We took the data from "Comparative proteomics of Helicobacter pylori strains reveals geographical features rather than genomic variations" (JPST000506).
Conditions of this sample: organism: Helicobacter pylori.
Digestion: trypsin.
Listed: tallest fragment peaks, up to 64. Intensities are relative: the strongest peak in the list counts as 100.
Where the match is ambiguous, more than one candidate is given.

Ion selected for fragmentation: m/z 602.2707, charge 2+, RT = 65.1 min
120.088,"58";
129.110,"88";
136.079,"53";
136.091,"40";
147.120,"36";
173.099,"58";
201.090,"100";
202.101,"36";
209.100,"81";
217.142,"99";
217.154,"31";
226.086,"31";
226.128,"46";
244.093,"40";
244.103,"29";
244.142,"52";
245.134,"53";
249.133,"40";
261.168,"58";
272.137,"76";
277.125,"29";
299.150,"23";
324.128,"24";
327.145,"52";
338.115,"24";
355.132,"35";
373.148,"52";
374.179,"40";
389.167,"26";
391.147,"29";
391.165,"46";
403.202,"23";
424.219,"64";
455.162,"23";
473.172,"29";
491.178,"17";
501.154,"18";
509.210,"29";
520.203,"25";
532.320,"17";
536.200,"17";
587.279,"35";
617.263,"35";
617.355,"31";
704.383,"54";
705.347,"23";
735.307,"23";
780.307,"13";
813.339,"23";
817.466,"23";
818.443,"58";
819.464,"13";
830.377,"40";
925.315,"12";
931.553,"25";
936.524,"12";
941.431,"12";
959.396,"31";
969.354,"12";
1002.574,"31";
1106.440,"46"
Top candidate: PFENEYYNK
How sure: low
Observed mass: 1202.527 Da
Matched peaks: 424.219 y3 | 587.279 y4 | 830.377 y6 | 959.396 y7 | 617.263 b5 | 780.307 b6 | 813.339 y6-NH3